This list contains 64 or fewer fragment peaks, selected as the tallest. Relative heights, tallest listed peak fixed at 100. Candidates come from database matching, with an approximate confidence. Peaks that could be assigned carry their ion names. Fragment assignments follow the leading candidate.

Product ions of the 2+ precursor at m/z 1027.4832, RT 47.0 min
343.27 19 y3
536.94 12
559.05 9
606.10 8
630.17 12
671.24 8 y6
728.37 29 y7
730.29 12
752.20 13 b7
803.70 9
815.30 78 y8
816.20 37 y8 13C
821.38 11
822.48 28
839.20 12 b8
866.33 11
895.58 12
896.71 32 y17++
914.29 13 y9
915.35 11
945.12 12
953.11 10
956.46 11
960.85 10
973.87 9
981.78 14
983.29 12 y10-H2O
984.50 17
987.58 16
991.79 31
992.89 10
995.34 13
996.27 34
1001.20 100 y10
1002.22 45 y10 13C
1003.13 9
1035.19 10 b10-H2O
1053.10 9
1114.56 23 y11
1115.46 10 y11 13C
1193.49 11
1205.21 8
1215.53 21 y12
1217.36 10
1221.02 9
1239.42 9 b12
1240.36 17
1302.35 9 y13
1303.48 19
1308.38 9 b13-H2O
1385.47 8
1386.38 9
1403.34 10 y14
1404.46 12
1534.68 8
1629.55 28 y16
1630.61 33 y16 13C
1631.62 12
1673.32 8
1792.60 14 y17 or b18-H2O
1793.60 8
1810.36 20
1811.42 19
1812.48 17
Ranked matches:
#1 GGM(ox)YPETSTISVSGNDVVPK [secure, 99%]
Modified residues: oxidation on M3; Intensity explained: 51%; Cleavages seen: 12 of 19; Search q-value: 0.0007

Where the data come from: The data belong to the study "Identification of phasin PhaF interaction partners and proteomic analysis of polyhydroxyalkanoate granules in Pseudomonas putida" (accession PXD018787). Source organism: Pseudomonas putida KT2440. Sample details: strain: KT2440; material: PHA granules; medium: M63 nitrogen-limited minimal medium with 15 mM sodium octanoate; time: 24 hours; extract: glycerol gradient granule isolation. The proteins had been digested by trypsin. Fragmentation: CID; instrument: LTQ Orbitrap Velos. Fragments were measured at unit resolution, so match them within 0.5 m/z.